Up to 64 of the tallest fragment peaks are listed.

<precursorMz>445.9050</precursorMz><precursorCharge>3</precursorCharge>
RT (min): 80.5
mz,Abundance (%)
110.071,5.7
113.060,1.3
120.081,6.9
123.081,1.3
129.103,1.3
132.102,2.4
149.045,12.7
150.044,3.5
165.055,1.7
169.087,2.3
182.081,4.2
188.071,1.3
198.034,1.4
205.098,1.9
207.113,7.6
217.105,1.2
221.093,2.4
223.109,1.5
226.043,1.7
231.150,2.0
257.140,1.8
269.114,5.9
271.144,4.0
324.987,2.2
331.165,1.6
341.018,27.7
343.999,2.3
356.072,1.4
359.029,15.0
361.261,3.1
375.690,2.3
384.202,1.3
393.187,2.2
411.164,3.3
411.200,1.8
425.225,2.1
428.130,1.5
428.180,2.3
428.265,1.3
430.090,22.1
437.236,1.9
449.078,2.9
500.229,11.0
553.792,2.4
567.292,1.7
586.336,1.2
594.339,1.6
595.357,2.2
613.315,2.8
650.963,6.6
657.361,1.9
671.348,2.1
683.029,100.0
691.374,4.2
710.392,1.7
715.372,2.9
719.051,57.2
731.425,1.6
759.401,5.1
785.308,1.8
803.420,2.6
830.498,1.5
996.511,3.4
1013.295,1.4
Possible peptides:
1. RPMDLHVFHAL - 90%
Monoisotopic mass: 1334.6918 Da; Precursor error: +1.1 ppm; Matched intensity: 10%; Bonds covered: 7 of 10; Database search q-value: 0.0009; Protein: Prolow-density lipoprotein receptor-related protein 1 (LRP1, Q07954); Residues: 3274-3284; Taxon: Homo sapiens; Neutral mass: 1334.693 Da
Fragment matches:
110.071 Imm-H
120.081 Imm-F
132.102 y1
375.690 b6++
425.225 b7++
500.229 b4
567.292 b9++
586.336 y5
613.315 b5
996.511 b8

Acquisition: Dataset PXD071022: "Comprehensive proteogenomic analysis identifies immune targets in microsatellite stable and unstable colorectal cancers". Derived from Homo sapiens. The sample: material: primary tumor tissue (colon); clinical group: mucinous adenocarcinoma; extract: HLA class I peptides (W6/32 immunoprecipitation). Enzyme field: none; sample not digested. Analysis was carried out on Orbitrap Ascend.